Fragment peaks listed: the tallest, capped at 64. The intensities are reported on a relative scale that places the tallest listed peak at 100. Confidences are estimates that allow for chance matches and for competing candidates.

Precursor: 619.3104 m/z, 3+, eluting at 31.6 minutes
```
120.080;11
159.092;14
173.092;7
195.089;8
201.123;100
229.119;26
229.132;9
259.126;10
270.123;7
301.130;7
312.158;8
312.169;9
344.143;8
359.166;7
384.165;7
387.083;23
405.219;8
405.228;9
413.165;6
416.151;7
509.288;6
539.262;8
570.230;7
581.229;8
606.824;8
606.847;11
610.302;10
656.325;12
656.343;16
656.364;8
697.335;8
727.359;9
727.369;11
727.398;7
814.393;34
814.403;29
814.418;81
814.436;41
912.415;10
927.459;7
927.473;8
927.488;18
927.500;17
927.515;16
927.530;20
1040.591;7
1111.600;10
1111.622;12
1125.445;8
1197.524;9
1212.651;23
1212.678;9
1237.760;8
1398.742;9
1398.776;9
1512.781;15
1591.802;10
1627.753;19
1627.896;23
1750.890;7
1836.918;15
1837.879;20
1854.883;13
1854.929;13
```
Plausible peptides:
* DLDNWTALISASKEGHV: 99%
Formula: C81H126N22O28; Calculated monoisotopic mass: 1854.9112 Da; Precursor mass error: -1.0 ppm; Backbone bonds with an ion: 11 of 16; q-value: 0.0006; Species: Homo sapiens; Measured neutral mass: 1854.909 Da
Fragment matches: W immonium (159.092) | a2 (201.123) | b2 (229.119) | y3 (312.169) | b3 (344.143) | internal WTA (359.166) | internal DNW (416.151) | y12^2 (606.824) | y6 (656.343) | y7 (727.369) | y8 (814.403) | b8-17 (912.415) | y9 (927.488) | y10 (1040.591) | y11 (1111.600) | y12 (1212.651) | y13 (1398.742) | y14 (1512.781) | y15 (1627.753)

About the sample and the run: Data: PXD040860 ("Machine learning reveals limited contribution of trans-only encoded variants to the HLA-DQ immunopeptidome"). The biological source of the sample is Homo sapiens. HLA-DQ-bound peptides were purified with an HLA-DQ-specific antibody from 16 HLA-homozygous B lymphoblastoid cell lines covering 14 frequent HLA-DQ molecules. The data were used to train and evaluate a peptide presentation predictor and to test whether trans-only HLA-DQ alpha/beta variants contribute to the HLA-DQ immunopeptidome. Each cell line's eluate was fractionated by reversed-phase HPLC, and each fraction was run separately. Conditions of this sample: run type: fraction series; strain: IHW09060; material: HLA-homozygous B lymphoblastoid cells; medium: RPMI with 15% fetal bovine serum and sodium pyruvate; extract: HLA-DQ-bound peptides (SPVL3 antibody affinity eluate); fraction: RP-HPLC fraction 24. These are peptides measured without any protease digest. Acquisition was done on TripleTOF 5600.